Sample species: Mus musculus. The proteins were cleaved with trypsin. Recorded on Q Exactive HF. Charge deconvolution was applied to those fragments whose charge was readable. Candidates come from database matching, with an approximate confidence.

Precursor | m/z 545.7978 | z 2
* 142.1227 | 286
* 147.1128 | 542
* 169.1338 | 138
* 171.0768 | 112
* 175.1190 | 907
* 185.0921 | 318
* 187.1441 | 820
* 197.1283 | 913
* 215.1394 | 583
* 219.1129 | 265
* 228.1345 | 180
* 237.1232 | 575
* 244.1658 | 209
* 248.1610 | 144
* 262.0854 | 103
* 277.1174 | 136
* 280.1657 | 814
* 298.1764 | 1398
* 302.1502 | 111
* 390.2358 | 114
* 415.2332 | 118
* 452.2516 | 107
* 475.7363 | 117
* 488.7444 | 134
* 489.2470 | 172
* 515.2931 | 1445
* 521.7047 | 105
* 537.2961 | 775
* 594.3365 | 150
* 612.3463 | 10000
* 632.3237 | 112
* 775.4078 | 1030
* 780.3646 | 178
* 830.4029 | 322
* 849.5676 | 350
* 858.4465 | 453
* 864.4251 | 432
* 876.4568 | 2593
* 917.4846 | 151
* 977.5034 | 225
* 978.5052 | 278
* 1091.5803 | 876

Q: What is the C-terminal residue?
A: Arginine, i.e. R.

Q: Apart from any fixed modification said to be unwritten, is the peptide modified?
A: Modifications to report: none.

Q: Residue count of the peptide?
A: A total of 10 residues.

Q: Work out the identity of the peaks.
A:
175.1190 y1
515.2931 y5
612.3463 y6
775.4078 y7
876.4568 y8
977.5034 y9
215.1394 b2
594.3365 y6-H2O
858.4465 y8-H2O
197.1283 b2-H2O
298.1764 b3-H2O
187.1441 a2
978.5052 y9 isotope

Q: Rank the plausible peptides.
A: ITTYPPGSVR
Confidence in the match: 99%

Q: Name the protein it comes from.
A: E3 ubiquitin-protein ligase MYCBP2 (Mycbp2, Q7TPH6), residues 926 to 935.